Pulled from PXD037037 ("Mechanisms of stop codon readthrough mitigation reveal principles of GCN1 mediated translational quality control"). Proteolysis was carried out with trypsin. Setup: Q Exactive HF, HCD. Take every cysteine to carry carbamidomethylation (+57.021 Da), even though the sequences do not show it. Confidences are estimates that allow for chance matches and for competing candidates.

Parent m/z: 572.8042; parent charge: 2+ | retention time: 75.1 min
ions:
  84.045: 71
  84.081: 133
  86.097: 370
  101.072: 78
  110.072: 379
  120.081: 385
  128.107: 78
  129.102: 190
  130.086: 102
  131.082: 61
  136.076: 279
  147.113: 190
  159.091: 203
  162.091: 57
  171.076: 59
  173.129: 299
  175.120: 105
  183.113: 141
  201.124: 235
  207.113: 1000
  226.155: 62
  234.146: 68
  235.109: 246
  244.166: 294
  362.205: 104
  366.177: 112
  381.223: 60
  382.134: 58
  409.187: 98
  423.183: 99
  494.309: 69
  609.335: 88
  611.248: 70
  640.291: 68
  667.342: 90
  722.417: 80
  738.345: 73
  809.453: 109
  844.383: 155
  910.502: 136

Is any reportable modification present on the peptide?
No modifications to list.

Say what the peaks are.
207.113	a2
120.081	immonium F
110.072	immonium H
86.097	immonium L/I
173.129	internal-SI-CO
244.166	y2
235.109	b2
201.124	internal-SI
129.102	y1-H2O
147.113	y1
183.113	internal-SI-H2O
910.502	y8
84.081	immonium K-NH3
366.177	internal-DLH
809.453	y7
130.086	y1-NH3
423.183	b4
609.335	y5
722.417	y6
494.309	y4
226.155	y2-H2O
381.223	y3

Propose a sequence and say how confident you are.
SFTSIDLHPK (99%)

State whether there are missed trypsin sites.
None present.

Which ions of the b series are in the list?
b2 and b4.

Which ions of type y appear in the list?
y1, y2, y3, y4, y5, y6, y7 and y8.

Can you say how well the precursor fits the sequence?
theoretical_mz=572.8035; error=+1.2 ppm.